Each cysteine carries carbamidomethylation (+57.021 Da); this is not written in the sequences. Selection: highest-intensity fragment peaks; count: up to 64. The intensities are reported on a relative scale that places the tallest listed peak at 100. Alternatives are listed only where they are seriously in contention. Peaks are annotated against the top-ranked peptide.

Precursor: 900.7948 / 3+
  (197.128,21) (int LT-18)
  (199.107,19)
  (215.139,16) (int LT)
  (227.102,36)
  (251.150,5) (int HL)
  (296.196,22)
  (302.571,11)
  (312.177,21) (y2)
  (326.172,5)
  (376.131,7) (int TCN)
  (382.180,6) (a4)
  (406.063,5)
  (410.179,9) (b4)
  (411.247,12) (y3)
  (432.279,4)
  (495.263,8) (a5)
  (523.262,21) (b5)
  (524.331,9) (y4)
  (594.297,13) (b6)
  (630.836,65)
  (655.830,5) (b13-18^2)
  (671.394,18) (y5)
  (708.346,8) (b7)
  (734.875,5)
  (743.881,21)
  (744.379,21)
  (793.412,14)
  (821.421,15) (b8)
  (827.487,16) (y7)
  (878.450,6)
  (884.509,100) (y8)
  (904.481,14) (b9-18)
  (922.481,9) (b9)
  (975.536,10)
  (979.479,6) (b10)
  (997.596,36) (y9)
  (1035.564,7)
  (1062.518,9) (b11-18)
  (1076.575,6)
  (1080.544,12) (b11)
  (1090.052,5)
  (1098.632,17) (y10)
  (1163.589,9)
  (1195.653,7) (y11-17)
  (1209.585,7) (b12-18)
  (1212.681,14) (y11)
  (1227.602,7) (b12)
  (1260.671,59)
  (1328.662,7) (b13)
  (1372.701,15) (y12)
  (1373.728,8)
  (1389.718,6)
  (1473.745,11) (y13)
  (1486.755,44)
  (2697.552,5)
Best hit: GSQHLANLTGTFTCNTLGGVFLVHR
Certainty: almost certain, 99%
Molecular formula: C118H186N36O35S
Mass error: +0.9 ppm
Share of listed intensity explained: 55%
From protein: Cholesterol oxidase (ASPBRDRAFT_204420, A0A1L9URA2)
Protein positions: 770-794
Species: Aspergillus brasiliensis
Observed mass: 2699.363 Da
Stretches of unproven order: G1-H4, G19-V20, H24-R25

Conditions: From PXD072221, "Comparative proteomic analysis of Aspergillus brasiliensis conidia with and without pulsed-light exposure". The sample analysed here came from Aspergillus brasiliensis CBS 101740. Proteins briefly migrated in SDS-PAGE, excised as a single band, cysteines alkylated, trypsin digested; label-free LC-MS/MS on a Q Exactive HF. Recorded for this sample: strain: CBS 101740; material: conidia; treatment: untreated control; dose: 0 J/cm2. The peptides come from proteins digested with trypsin. The instrument used was Q Exactive HF.